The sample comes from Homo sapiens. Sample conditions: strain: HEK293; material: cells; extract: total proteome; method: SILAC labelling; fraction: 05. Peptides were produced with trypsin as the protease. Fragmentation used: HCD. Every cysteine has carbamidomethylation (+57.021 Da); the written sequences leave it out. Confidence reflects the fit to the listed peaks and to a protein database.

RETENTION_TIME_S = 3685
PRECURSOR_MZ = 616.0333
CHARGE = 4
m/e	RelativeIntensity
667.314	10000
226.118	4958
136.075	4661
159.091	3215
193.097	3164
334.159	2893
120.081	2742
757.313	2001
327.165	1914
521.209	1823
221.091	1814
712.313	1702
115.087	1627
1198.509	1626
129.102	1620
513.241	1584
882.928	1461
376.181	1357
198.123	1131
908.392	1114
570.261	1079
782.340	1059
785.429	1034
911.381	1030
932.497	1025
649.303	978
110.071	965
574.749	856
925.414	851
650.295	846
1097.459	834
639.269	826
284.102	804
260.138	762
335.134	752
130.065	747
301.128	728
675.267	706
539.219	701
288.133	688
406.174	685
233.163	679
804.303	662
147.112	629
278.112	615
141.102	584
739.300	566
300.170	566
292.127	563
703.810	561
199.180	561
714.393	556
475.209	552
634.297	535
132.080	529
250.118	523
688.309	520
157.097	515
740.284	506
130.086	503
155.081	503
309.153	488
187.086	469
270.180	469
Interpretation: GYIWNYGAIPQTWEDPGHNDK [99%]
Modified residues: none; Molecular formula: C113H153N29O34; Monoisotopic mass: 2460.1135 Da; Precursor mass error: -3.8 ppm; Explained intensity: 75%; Organism: Homo sapiens; Measured neutral mass: 2460.104 Da; Order taken from the database: G1-Y2, I3-N5, Y6-A8, P10-Q11, N19-D20
Interpreted peaks: 110.07 H immonium, 129.10 y1-H2O, 130.09 y1-NH3, 136.08 Y immonium, 147.11 y1, 155.08 PG internal, 159.09 W immonium, 193.10 a2, 198.12 PQ-CO internal, 221.09 b2, 226.12 PQ internal, 250.12 NY-CO internal, 260.14 TW-CO internal, 278.11 NY internal, 288.13 TW internal, 292.13 YGA internal, 300.17 IW internal, 301.13 WN internal, 309.15 PQT-H2O internal, 327.17 PQT internal, 334.16 y6++, 335.13 NYG internal, 376.18 y3, 406.17 NYGA internal, 475.21 y12+++, 513.24 y4, 521.21 WNYG internal, 570.26 y5, 634.30 b5, 649.30 y6-H2O, 667.31 y6, 712.31 y12++, 757.31 PQTWED internal, 782.34 y7, 908.39 b8-NH3, 911.38 y8, 925.41 b8, 1097.46 y9, 1198.51 y10